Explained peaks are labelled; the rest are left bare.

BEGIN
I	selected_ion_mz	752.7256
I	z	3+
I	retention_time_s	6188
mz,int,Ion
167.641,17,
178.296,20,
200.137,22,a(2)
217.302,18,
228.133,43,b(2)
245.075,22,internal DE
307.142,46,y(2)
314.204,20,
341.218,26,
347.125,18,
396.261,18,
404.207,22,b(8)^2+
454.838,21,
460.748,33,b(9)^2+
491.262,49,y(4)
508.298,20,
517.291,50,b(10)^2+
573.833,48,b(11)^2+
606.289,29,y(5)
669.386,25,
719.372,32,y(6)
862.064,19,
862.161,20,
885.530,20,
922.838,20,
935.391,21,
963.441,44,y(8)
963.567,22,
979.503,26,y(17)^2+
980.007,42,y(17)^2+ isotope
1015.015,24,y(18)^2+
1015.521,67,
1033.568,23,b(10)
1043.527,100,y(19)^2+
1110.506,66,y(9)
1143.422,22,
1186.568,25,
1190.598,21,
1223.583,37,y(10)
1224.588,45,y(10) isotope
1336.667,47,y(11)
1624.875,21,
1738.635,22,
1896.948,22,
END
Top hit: [+57.0215]-LGANSGLHIIIFDEIDAIC[+57.0215]K
Probability: 75%
Runners-up: none of these (prob. 25%)

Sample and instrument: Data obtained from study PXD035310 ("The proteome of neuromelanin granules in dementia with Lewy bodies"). The biological material was derived from Homo sapiens. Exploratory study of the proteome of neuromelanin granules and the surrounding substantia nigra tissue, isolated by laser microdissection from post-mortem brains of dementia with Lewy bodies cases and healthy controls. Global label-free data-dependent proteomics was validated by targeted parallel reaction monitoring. Cleaved with trypsin. These are HCD spectra acquired on Orbitrap Fusion Lumos.